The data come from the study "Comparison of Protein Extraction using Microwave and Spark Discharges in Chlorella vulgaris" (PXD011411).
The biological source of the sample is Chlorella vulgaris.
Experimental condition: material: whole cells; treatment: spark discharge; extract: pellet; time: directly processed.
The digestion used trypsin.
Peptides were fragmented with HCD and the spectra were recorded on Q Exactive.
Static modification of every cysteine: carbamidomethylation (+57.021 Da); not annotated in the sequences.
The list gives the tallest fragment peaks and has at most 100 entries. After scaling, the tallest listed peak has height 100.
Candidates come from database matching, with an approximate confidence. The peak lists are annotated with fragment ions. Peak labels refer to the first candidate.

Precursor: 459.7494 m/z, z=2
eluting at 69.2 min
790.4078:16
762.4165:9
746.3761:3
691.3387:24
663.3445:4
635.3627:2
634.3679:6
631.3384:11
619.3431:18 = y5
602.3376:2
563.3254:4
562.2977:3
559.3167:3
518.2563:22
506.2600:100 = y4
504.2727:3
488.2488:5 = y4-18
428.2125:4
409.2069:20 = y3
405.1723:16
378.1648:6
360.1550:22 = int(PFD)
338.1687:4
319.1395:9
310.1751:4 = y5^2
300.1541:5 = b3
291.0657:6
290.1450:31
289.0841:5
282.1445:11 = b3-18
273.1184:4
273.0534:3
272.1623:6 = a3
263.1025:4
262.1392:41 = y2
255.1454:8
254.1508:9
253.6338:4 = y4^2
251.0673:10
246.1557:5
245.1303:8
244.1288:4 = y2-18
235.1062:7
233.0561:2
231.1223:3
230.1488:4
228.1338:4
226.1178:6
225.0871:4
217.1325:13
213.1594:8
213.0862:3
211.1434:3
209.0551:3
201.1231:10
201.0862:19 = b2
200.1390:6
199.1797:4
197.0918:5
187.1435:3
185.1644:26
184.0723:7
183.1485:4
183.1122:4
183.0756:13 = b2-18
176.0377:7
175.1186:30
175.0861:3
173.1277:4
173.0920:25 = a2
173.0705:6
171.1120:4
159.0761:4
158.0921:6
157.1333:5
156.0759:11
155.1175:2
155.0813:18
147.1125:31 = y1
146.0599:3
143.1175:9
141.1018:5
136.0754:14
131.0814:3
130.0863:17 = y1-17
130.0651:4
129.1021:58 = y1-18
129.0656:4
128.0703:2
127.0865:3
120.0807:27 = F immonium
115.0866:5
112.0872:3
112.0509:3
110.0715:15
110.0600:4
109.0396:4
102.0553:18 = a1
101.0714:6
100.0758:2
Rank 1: EAVLPFDK
Confidence in the match: very strong
Also possible: -
Formula: C43H67N9O13 | Calculated monoisotopic mass: 917.4858 Da | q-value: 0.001 | Source protein: Carbamoyl phosphate synthase arginine-specific large chain, chloroplastic (D9Q98_008071, A0A9D4YTS2) | Taxon: Chlorella vulgaris | Order taken from the database: E1-A2